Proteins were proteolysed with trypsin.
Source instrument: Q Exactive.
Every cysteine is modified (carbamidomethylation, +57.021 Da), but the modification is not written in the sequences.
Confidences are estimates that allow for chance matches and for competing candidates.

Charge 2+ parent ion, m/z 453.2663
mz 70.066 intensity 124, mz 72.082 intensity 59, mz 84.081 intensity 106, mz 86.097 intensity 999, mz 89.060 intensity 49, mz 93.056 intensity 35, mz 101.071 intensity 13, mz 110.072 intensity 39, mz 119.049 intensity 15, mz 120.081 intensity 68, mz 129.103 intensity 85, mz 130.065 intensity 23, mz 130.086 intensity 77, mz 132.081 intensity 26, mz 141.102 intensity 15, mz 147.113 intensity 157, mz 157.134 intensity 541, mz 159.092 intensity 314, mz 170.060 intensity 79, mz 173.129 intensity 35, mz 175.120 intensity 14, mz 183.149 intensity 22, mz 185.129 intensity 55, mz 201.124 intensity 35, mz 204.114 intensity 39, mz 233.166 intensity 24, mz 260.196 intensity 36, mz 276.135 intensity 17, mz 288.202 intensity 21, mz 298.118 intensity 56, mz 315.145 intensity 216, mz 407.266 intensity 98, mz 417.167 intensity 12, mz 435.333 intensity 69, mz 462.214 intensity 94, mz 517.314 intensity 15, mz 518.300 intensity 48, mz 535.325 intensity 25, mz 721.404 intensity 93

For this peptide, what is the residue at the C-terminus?
K = lysine.

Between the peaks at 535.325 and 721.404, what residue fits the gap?
The step is 186.079; tryptophan (W) has residue mass 186.079 and matches it.

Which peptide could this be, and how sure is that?
ALWQFIK, probability 99%

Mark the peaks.
147.11 y1 | 260.20 y2 | 407.27 y3 | 535.33 y4 | 721.40 y5 | 185.13 b2 | 129.10 y1-H2O | 130.09 y1-NH3 | 517.31 y4-H2O | 518.30 y4-NH3 | 157.13 a2 | 276.14 internal QF | 315.15 internal WQ | 462.21 internal WQF | 84.08 Imm-K-NH3 | 86.10 Imm-L/I | 101.07 Imm-Q | 120.08 Imm-F | 159.09 Imm-W

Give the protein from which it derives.
Patellin-2 (PATL2, Q56ZI2), residues 491 to 497 (shared; other genes: 4).

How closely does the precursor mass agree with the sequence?
Calc. m/z 453.2658, error +1.1 ppm.

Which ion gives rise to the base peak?
The annotation at m/z 86.097 is Imm-L/I, which stands for the immonium ion of leucine or isoleucine.

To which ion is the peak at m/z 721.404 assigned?
m/z 721.404: y5, the last 5 residues (WQFIK), charge 1+.